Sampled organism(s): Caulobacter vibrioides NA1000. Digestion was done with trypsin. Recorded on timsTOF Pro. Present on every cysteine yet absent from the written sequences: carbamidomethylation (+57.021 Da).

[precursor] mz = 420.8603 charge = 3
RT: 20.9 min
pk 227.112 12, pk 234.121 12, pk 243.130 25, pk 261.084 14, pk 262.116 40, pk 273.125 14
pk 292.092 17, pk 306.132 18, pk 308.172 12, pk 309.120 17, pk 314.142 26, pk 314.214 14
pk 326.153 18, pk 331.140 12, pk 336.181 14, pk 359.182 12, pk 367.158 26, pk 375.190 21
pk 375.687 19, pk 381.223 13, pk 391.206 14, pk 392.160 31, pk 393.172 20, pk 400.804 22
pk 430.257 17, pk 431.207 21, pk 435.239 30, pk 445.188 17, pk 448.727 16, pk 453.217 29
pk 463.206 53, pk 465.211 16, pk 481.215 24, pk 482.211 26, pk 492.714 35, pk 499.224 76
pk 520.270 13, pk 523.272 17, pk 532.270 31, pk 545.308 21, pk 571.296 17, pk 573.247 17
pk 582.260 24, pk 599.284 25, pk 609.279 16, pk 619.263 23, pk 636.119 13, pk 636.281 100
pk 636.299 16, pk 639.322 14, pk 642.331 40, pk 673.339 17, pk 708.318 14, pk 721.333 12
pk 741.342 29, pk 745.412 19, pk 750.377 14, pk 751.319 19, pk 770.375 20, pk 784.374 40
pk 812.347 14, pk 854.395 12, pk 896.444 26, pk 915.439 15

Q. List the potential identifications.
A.
  YSNFLHGQSAH | 99%

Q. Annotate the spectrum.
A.
y2	227.112
int. LHG	308.172
y3	314.142
y7(2+)	375.190
y8(2+)	448.727
b8-18(2+)	465.211
y5-18	481.215
y5	499.224
y6-17	619.263
y6	636.281
y8	896.444

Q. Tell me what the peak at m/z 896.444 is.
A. Peak m/z 896.444 -> y8: the last 8 residues (FLHGQSAH), charge 1+.

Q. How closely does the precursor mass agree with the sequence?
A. -7.3 ppm, based on a calculated m/z of 420.8634.